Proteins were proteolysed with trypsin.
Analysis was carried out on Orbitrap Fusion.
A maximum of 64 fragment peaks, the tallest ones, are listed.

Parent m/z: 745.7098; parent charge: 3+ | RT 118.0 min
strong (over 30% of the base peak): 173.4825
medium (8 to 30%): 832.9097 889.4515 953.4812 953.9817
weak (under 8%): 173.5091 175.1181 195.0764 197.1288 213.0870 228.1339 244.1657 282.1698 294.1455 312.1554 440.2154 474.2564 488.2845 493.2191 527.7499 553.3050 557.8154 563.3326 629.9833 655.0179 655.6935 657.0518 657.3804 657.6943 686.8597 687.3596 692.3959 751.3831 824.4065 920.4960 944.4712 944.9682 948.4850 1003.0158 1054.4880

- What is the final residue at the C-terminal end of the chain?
  Arginine [R].

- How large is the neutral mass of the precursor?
  From (m/z − 1.00728) × 3 we get 2234.108 Da.

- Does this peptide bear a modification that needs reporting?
  The answer is no.

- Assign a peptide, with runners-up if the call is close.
  ETVQLYEEEVRELEEALR, probability 99%

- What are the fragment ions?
  y1+ (175.1181), b2-H2O+ (213.0870), b3-H2O+ (312.1554), b4-H2O+ (440.2154), y4+ (488.2845), y9++ (557.8154), y11++ (686.8597), y11++ iso1 (687.3596), y12++ (751.3831), y13++ (832.9097), y14++ (889.4515), y15-H2O++ (944.4712), y15-NH3++ (944.9682), y15++ (953.4812), y15++ iso1 (953.9817), y16++ (1003.0158)